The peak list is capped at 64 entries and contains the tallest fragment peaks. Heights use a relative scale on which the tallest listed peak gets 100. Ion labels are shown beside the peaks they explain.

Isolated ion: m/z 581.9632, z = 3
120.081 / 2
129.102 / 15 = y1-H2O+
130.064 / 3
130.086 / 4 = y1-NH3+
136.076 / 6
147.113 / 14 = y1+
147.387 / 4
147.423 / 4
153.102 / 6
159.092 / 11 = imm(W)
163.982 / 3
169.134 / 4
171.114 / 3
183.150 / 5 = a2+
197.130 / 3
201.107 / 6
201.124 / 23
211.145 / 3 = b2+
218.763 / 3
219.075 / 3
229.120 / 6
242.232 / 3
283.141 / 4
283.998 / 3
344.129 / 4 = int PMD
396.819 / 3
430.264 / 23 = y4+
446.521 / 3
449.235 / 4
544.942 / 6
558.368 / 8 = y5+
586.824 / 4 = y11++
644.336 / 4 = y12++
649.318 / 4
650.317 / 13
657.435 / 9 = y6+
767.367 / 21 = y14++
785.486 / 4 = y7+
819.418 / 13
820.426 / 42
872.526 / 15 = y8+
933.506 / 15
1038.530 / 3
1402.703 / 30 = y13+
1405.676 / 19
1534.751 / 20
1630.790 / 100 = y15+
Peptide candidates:
#1 LPMDDGGWSQVKPSVK [99%]
Molecular formula: C77H122N20O24S | Mass error: +0.9 ppm | Bond coverage: 11 of 15 | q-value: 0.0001 | Protein: DNA-directed RNA polymerase III subunit RPC4 isoform X1 (LOC113502142, A0A7E5WF68) | Residues: 172-187 | Taxon: Trichoplusia ni | Stretches of unproven order: G6-W8, P13-V15

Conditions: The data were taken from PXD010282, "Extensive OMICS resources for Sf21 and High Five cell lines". Species listed for the study: Spodoptera frugiperda and Trichoplusia ni. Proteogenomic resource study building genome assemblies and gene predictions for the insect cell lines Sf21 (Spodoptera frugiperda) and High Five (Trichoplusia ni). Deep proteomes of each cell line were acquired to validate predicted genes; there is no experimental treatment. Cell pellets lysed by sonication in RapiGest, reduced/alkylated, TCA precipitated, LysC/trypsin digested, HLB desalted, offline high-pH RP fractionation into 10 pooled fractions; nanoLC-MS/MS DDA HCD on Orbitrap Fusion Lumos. Sample conditions: strain: High Five; material: cells; extract: tryptic peptides, high pH reversed-phase prefractionated; method: MaxQuant Andromeda peak list, HCD FTMS. Protease for the digest: trypsin. Where isotope peaks gave a fragment's charge, it was converted to its singly charged m/z.